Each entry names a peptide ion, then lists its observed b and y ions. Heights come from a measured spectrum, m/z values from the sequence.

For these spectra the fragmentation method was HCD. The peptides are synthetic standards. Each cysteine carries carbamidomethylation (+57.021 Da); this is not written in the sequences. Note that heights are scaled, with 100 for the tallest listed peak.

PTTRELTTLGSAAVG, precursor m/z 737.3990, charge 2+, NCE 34
175.108	67	y2
199.108	13	b2
246.145	8	y3
400.219	28	b7(2+)
450.743	85	b8(2+)
456.257	15	b4
507.285	41	b9(2+)
535.796	67	b10(2+)
579.312	56	b11(2+)
585.299	21	b5
614.830	31	b12(2+)
650.349	10	b13(2+)
698.383	51	b6
799.431	56	b7
900.479	100	b8
1013.563	67	b9
1070.584	56	b10
1157.616	41	b11
1228.653	46	b12
1299.690	85	b13

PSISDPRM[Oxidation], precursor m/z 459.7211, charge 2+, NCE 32
166.053	36	y1
185.092	25	b2
298.176	3	b3
377.198	3	b7(2+)
385.208	2	b4
419.207	100	y3
500.235	11	b5
621.266	10	y5
734.350	6	y6
753.389	11	b7
821.382	20	y7

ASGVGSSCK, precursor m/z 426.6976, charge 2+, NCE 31
147.113	11	y1
159.076	19	b2
216.098	6	b3
307.143	18	y2
315.166	2	b4
319.152	4	y6(2+)
394.175	13	y3
481.208	12	y4
538.229	100	y5
637.297	13	y6
694.319	46	y7
781.351	15	y8

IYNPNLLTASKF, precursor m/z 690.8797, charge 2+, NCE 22
166.086	3	y1
277.155	55	b2
294.181	6	y2
381.213	6	y3
391.198	51	b3
452.250	6	y4
495.785	9	y9(2+)
552.806	45	y10(2+)
553.298	29	y5
602.293	2	b5
608.340	2	b11(2+)
634.338	9	y11(2+)
666.382	10	y6
715.377	8	b6
779.466	3	y7
828.461	7	b7
893.509	4	y8
929.509	3	b8
990.562	100	y9
1000.546	3	b9
1087.578	6	b10
1104.605	77	y10
1267.668	9	y11